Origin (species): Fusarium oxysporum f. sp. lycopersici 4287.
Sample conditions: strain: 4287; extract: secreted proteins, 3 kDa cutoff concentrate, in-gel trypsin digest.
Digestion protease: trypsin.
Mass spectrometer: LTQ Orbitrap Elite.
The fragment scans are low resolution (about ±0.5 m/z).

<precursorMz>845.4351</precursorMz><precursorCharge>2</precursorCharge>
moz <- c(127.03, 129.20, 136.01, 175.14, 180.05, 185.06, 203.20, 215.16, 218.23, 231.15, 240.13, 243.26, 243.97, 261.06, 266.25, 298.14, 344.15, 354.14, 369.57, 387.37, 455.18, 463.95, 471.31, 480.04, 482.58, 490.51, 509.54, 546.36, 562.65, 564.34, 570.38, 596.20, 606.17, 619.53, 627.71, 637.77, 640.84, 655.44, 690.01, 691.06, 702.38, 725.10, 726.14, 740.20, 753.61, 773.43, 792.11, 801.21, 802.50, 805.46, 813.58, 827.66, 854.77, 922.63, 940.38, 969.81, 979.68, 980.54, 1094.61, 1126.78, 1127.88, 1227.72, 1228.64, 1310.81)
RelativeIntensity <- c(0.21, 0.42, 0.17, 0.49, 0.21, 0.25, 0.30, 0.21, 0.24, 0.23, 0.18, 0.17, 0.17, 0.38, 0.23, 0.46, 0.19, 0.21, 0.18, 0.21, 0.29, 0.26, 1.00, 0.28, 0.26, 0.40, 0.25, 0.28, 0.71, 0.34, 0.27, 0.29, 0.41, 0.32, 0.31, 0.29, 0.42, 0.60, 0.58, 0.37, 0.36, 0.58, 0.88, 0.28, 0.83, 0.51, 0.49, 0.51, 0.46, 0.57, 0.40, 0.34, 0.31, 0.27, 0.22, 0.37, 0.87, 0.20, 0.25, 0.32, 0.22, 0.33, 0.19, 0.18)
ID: TTLM(+15.99)TFGGGTHVGPVAK, 99%
Molecular formula: C74H120N20O23S | Precursor mass error: +0.0 ppm | Bonds covered: 8 of 16 | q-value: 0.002 | Taxon: Fusarium oxysporum | Residues the ladder does not order: L3-M4, G8-H11, G13-V15, A16-K17
Fragment ions:
218.23 → y2 +AK
471.31 → y5 +GPV
570.38 → y6 +V
922.63 → y10
979.68 → y11 +G
490.51 → y11(2+)
1126.78 → y12 +F
1227.72 → y13 +T
203.20 → b2 +TT
564.34 → b5 +LM(+15.99)T
129.20 → y1-H2O
185.06 → b2-H2O
298.14 → b3-H2O
546.36 → b5-H2O
175.14 → a2
980.54 → y11+i
1127.88 → y12+i
1228.64 → y13+i